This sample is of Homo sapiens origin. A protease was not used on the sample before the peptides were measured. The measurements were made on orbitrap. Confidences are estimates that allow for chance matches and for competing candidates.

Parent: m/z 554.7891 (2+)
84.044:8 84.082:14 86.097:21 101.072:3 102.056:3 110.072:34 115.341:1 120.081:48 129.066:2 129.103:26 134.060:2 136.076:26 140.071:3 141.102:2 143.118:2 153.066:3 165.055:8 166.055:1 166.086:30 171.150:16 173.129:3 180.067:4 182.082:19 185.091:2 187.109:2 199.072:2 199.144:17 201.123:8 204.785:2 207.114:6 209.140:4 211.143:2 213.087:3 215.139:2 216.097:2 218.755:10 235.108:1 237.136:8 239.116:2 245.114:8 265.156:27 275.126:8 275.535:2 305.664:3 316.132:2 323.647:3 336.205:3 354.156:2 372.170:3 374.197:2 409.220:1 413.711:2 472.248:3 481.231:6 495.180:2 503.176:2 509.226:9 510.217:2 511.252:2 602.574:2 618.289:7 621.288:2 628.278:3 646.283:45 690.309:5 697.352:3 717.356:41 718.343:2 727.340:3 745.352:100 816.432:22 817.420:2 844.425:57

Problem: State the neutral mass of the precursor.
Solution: 1107.564 Da, obtained as 2 × (m/z − 1.00728).

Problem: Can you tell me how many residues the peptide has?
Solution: It has 9 residues.

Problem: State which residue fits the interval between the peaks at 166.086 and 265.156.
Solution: Subtraction gives 99.070, which matches the residue mass of valine (V) (99.068).

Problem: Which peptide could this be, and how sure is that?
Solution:
1. FSHHHVVVF, near certain

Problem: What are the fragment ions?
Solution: 745.352 -> b6, 844.425 -> b7, 120.081 -> F immonium, 646.283 -> b5, 717.356 -> a6, 110.072 -> H immonium, 166.086 -> y1, 265.156 -> y2, 816.432 -> a7, 199.144 -> int(VV), 171.150 -> int(VV-CO), 509.226 -> b4, 275.126 -> int(HH), 237.136 -> int(HV), 618.289 -> a5, 207.114 -> a2, 481.231 -> a4, 209.140 -> int(HV-CO), 323.647 -> b5^2+, 372.170 -> b3, 628.278 -> b5-H2O, 472.248 -> b8^2+, 727.340 -> b6-H2O, 336.205 -> int(HVV), 511.252 -> int(HHHV), 413.711 -> b7-H2O^2+, 354.156 -> b3-H2O, 235.108 -> b2

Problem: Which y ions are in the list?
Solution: y1 and y2.

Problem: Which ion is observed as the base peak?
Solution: m/z 745.352: b6, the first 6 residues (FSHHHV), charge 1+.